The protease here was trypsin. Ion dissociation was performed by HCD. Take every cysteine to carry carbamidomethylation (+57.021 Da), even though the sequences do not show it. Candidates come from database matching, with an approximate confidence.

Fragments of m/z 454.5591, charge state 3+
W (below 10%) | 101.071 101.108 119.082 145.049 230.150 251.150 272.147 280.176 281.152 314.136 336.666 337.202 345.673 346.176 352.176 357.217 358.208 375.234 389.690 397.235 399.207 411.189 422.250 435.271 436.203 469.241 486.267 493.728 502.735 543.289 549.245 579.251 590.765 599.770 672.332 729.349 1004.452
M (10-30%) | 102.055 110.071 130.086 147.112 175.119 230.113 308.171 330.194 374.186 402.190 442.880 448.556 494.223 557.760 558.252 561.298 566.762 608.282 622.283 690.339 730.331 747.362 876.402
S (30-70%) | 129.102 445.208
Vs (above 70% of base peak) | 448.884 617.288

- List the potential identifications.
  KTQQEGEEREK (confidence 99%)

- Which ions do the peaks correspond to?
  101.071 imm(Q); 101.108 a_1; 102.055 imm(E); 129.102 y_1-H2O; 130.086 y_1-NH3; 147.112 y_1; 230.113 int TQ; 230.150 b_2; 272.147 y_4-H2O 2+; 281.152 y_4 2+; 336.666 b_6 2+; 345.673 y_5 2+; 358.208 b_3; 374.186 y_6 2+; 448.556 parent-H2O 3+; 448.884 parent-NH3 3+; 469.241 b_4-NH3; 486.267 b_4; 493.728 y_8-H2O 2+; 494.223 y_8-NH3 2+; 502.735 y_8 2+; 543.289 y_4-H2O; 557.760 y_9-H2O 2+; 558.252 y_9-NH3 2+; 561.298 y_4; 566.762 y_9 2+; 599.770 b_10-NH3 2+; 608.282 b_10 2+; 617.288 y_10 2+; 672.332 b_6; 690.339 y_5; 729.349 y_6-H2O; 730.331 y_6-NH3; 747.362 y_6; 876.402 y_7

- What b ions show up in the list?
  b2, b3, b4, b6 and b10.